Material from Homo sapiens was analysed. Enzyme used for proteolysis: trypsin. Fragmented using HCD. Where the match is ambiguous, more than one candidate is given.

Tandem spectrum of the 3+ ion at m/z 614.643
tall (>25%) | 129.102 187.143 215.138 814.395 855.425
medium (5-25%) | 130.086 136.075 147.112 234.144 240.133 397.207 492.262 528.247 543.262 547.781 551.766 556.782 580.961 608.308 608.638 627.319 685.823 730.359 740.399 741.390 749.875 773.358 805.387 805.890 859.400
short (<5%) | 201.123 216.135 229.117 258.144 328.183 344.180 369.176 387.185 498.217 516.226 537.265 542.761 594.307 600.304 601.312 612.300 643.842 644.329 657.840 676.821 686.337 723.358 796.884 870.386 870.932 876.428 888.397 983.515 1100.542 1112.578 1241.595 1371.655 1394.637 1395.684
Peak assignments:
187.143,a2
814.395,y13++
129.102,y1-H2O
855.425,y7
215.138,b2
528.247,y4
805.890,y13-NH3++
234.144,y2
627.319,y5
805.387,y13-H2O++
397.207,y3
749.875,y12++
740.399,y6
240.133,internal EK-H2O
551.766,b9++
608.638,precursor-H2O+++
730.359,b6
147.112,y1
685.823,y11++
859.400,b7
547.781,y9-H2O++
580.961,y14+++
492.262,y8++
136.075,imm. Y
556.782,y9++
130.086,y1-NH3
543.262,y13+++
608.308,b10++
216.135,y2-H2O
387.185,internal EKE
542.761,b9-H2O++
870.932,y14++
601.312,b5
201.123,internal DL-CO
258.144,internal EK
328.183,internal DLV
657.840,b11++
344.180,b3
516.226,internal EKEE
369.176,internal EKE-H2O
983.515,y8
612.300,y10-H2O++
229.117,internal DL
676.821,y11-H2O++
1241.595,y10
723.358,b12++
Call: TLEKEEEKDLVMYSK
Reliability: confident
PTMs: none | Elemental formula: C80H132N18O29S | Monoisotopic mass: 1840.9128 Da | Explained intensity: 91% | Protein: M-phase inducer phosphatase 2 (CDC25B, P30305) | Position in protein: 300-314 | Order not shown by the fragments: none